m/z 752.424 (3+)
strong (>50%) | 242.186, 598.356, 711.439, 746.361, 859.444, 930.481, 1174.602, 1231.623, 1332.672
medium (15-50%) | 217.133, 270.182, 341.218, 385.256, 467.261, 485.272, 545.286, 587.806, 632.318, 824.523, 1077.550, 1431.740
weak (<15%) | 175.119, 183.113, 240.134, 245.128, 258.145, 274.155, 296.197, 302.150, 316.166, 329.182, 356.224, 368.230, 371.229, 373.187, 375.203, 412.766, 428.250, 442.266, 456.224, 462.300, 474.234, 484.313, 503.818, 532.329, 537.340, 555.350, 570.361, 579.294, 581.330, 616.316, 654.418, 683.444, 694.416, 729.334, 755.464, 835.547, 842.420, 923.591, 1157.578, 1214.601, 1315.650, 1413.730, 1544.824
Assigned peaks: y1 +R (175.119), y3 +PL (385.256), y4 +C[Carbamidomethyl] (545.286), y5 +S (632.318), y6 +N (746.361), y7 +L (859.444), y8 +A (930.481), y9 +F (1077.550), y10 +P (1174.602), y10^2+ (587.806), y11 +G (1231.623), y11^2+ (616.316), y12 +T (1332.672), y13 +V (1431.740), y14 +L (1544.824), b2 +[Carbamidomethyl]-VL (270.182), b3 +A (341.218), b4 +S (428.250), b5 +G (485.272), b6 +L (598.356), b7 +L (711.439), b8 +L (824.523), b9 +V (923.591), y3-17 (368.230), y6-17 (729.334), y7-17 (842.420), y10-17 (1157.578), y10-17^2+ (579.294), y11-17 (1214.601), y12-17 (1315.650), y13-18 (1413.730), b5-18 (467.261), a2 (242.186), a6 (570.361), a7 (683.444), PF-28 internal (217.133), SGL-18 internal (240.134), PF internal (245.128), SGL internal (258.145), GPF internal (302.150), PFA internal (316.166), LASG internal (329.182), SGLL internal (371.229), GPFA internal (373.187)
Sequences that fit: {"[Carbamidomethyl]-VLASGLLLVTGPFALNSC[Carbamidomethyl]PLR": 0.55}
Precursor neutral mass: 2254.250 Da

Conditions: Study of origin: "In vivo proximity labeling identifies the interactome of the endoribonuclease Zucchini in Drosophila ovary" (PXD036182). Sample species: Drosophila melanogaster. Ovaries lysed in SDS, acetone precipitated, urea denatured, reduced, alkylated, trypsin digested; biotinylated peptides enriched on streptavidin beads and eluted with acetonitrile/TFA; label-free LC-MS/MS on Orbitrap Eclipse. Conditions of this sample: material: ovary; genotype: transgenic Zucchini-TurboID; treatment: bait: Zucchini-TurboID; extract: streptavidin-enriched biotinylated peptides. The peptides result from digestion with trypsin. Instrument: Orbitrap Eclipse; fragmentation: HCD.